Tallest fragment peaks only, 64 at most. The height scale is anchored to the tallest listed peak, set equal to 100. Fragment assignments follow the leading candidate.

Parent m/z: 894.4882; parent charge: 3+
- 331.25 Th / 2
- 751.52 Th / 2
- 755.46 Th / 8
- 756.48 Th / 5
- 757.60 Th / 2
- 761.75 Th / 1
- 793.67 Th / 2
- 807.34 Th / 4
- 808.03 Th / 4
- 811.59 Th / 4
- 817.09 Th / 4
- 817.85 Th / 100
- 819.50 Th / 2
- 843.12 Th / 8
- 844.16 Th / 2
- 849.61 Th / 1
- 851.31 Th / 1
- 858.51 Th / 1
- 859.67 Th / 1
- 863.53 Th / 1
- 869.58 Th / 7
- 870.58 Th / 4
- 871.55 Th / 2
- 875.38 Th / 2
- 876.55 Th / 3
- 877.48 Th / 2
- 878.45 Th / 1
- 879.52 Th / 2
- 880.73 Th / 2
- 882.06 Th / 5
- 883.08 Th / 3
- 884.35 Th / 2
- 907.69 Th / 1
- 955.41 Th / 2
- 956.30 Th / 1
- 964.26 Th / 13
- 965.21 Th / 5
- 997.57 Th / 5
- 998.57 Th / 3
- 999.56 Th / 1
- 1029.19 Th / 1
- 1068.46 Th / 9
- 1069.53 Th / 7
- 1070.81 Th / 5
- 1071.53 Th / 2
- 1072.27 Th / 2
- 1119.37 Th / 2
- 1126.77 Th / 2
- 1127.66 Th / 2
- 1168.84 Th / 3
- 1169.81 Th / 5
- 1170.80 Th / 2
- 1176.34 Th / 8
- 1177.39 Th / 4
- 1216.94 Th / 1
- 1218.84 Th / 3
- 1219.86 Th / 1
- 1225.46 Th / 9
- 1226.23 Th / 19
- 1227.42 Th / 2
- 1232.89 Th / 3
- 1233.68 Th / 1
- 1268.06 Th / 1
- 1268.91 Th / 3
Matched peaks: 755.46 (y(7)), 869.58 (y(8)), 997.57 (y(9)), 1068.46 (y(10)), 807.34 (b(15)(2+)), 843.12 (b(16)(2+)), 964.26 (b(18)(2+)), 1126.77 (b(21)(2+)), 1176.34 (b(22)(2+)), 1232.89 (b(23)(2+)), 870.58 (y(8) iso1), 998.57 (y(9) iso1), 1069.53 (y(10) iso1)
Possible sequences:
1) VEAVDLEKPVAEGYLAQNPDLVLAK, very strong, 99%
Chemical formula: C121H197N29O39; Theoretical neutral mass: 2680.4323 Da; Matched intensity: 26%; Order not shown by the fragments: V1-L15, P19-L21, A24-K25

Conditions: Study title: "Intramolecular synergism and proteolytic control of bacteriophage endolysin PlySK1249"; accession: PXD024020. Species listed for the study: Streptococcus agalactiae FSL S3-026 and Streptococcus dysgalactiae subsp. equisimilis SK1249. The protease used was trypsin. Low-resolution MS/MS; allow 0.5 m/z on fragment masses.